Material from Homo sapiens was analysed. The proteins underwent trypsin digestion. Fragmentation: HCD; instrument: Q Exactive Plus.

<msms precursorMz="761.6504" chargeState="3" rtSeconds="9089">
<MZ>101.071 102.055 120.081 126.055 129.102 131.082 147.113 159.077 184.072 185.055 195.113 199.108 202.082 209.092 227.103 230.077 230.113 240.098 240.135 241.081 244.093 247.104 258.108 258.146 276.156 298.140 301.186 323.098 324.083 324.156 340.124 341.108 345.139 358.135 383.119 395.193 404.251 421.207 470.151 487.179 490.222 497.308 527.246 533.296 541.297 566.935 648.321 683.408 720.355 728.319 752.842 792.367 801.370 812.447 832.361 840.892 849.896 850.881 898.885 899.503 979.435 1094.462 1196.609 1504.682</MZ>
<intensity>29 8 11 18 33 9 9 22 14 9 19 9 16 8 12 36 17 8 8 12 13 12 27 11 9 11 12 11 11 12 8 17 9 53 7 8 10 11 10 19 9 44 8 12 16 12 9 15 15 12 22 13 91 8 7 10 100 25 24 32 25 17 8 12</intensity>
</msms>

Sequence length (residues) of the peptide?
Number of residues: 19.

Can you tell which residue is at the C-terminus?
K, that is, lysine.

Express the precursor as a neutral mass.
Taking the proton mass 1.00728 off the m/z and then multiplying by 3 gives 2281.929 Da.

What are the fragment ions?
147.113 is y1+ +K, 276.156 is y2+ +E, 404.251 is y3+ +K, 533.296 is y4+ +E, 648.321 is y5+ +D, 898.885 is y15++, 230.077 is b2+ +ND, 358.135 is b3+ +Q, 487.179 is b4+ +E, 129.102 is y1-H2O+, 258.146 is y2-H2O+, 832.361 is y7-H3PO4+, 979.435 is y8-H3PO4+, 490.222 is y8-H3PO4++, 1094.462 is y9-H3PO4+, 1504.682 is y13-H3PO4+, 752.842 is y13-H3PO4++, 801.370 is y14-H3PO4++, 849.896 is y15-H3PO4++, 340.124 is b3-H2O+, 341.108 is b3-NH3+, 470.151 is b4-NH3+, 202.082 is a2+, 195.113 is int PP, 199.108 is int EP-CO, 209.092 is int EP-H2O, 227.103 is int EP, 230.113 is int QE-CO, 240.098 is int QE-H2O, 244.093 is int DQ, 258.108 is int QE, 298.140 is int PEA, 324.156 is int EPP, 395.193 is int PPEA, 421.207 is int EPPP, 101.071 is immonium Q, 102.055 is immonium E, 120.081 is immonium F

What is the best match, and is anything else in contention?
1. NDQEPPPEALDFS(ph)DDEKEK (very strong, 99%)

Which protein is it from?
H/ACA ribonucleoprotein complex non-core subunit NAF1 (NAF1, Q96HR8), residues 303 to 321.

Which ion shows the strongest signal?
m/z 849.896 is due to y15-H3PO4++, that is, the last 15 residues (PPPEALDFSDDEKEK), charge 2+ after loss of phosphoric acid.